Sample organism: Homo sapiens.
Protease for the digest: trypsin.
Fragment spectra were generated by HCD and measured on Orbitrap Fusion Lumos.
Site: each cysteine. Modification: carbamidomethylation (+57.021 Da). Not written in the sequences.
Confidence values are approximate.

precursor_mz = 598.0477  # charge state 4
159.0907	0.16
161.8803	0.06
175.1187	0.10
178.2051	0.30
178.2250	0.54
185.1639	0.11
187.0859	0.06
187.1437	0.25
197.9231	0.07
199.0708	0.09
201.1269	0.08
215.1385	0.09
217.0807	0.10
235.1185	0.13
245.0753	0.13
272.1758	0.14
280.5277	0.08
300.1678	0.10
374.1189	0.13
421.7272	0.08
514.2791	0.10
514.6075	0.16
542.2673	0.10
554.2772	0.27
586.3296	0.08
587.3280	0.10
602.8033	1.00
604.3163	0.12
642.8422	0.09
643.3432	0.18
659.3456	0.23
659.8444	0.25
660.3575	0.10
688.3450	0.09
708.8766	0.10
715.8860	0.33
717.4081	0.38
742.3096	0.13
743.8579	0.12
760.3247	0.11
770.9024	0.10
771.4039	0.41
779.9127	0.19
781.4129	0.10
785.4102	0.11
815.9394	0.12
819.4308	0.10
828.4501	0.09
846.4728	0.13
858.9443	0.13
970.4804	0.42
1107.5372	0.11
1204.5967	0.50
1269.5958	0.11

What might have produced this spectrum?
LWDEESAQLLPHWK[GG]ETHR
Confidence in the match: 0.99

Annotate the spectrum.
602.8033  y8^2+
1204.5967  y8
970.4804  y6
771.4039  y11-17^2+
715.8860  y10^2+
554.2772  y7^2+
659.8444  y9^2+ iso1
659.3456  y9^2+
779.9127  y11^2+
159.0907  imm. W
272.1758  a2
742.3096  b6-18
235.1185  internal PH
245.0753  internal DE
858.9443  y13^2+
374.1189  internal DEE
1107.5372  y7
760.3247  b6
300.1678  b2
175.1187  y1
770.9024  y11-18^2+
217.0807  internal ES
542.2673  y4
199.0708  internal ES-18

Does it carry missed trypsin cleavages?
None were missed.

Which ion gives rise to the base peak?
m/z 602.8033 is identified as y8^2+, representing the last 8 residues (PHWKETHR), charge 2+.

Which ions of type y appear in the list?
y1, y4, y6, y7, y8, y9, y10, y11 and y13.